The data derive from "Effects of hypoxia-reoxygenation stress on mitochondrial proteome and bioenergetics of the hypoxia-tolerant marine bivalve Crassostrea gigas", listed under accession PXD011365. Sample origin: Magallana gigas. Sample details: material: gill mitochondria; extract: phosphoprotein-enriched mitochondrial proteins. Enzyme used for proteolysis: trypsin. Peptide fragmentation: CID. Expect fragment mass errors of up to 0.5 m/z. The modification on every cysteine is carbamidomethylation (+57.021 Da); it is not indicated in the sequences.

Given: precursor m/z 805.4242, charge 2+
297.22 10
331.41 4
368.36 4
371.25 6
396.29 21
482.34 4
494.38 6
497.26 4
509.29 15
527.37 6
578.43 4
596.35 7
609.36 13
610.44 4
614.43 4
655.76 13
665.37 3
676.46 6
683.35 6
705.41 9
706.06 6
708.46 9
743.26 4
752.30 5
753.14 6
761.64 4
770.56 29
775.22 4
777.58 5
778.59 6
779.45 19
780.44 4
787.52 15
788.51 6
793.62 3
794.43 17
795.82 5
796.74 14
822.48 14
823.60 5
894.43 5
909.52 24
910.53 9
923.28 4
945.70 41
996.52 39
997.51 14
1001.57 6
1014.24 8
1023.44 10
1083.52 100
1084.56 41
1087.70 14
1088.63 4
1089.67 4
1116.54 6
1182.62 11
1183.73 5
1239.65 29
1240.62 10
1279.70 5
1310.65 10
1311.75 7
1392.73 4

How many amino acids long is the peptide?
It contains 16 residues.

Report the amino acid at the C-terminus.
Lysine, symbol K.

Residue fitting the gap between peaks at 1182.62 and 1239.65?
Subtraction gives 57.03, which matches the residue mass of glycine (G) (57.02).

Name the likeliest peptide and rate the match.
ISVAGVSSSNVDYLAK, 99%

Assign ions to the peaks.
494.38 is y4, 609.36 is y5, 708.46 is y6, 822.48 is y7, 909.52 is y8, 996.52 is y9, 1083.52 is y10, 1182.62 is y11, 1239.65 is y12, 1310.65 is y13, 655.76 is y13^2+, 705.41 is y14^2+, 371.25 is b4, 527.37 is b6, 614.43 is b7, 1001.57 is b11, 1116.54 is b12, 1279.70 is b13, 509.29 is b6-18, 596.35 is b7-18, 683.35 is b8-18, 770.56 is b9-18, 796.74 is precursor-18^2+, 610.44 is y5 M+1, 823.60 is y7 M+1, 910.53 is y8 M+1, 997.51 is y9 M+1, 1084.56 is y10 M+1, 1183.73 is y11 M+1, 1240.62 is y12 M+1, 1311.75 is y13 M+1

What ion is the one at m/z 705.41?
The peak at m/z 705.41 is the ion y14^2+, which here means the last 14 residues (VAGVSSSNVDYLAK), charge 2+.

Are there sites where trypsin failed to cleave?
No missed cleavages.

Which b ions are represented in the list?
b4, b6, b7, b11, b12 and b13.

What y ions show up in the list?
y4, y5, y6, y7, y8, y9, y10, y11, y12, y13 and y14.